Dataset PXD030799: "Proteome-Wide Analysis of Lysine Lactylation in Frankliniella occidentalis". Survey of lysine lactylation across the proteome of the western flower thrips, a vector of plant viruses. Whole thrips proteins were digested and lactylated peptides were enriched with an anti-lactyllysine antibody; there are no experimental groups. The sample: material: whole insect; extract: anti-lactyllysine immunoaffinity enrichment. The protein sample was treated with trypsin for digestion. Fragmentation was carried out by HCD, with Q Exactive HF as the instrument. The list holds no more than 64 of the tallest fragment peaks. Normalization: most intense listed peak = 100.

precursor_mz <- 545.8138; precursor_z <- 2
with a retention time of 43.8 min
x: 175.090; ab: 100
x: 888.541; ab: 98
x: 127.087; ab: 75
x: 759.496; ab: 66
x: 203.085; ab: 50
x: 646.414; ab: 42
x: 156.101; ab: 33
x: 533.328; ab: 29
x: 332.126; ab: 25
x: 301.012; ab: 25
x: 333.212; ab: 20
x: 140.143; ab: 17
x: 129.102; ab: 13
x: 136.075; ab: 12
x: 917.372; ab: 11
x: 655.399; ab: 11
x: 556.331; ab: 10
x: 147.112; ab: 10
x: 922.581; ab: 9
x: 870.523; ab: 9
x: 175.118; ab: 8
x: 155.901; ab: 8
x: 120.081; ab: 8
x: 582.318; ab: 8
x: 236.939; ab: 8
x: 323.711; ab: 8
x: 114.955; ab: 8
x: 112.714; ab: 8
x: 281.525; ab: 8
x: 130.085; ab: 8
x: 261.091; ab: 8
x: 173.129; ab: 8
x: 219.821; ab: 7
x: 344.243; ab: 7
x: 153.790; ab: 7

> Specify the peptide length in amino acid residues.
9 amino acid residues.

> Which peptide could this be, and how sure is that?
{"AMELLK(lac)VSK": 0.90}

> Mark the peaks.
y1 at 147.112; y3 at 333.212; y4 at 533.328; y5 at 646.414; y5++ at 323.711; y6 at 759.496; y7 at 888.541; b2 at 203.085; b3 at 332.126; y1-H2O at 129.102; y1-NH3 at 130.085; y7-H2O at 870.523; a2 at 175.090; ME internal at 261.091; ELLK(lac) internal at 556.331

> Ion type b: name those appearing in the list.
b2 and b3.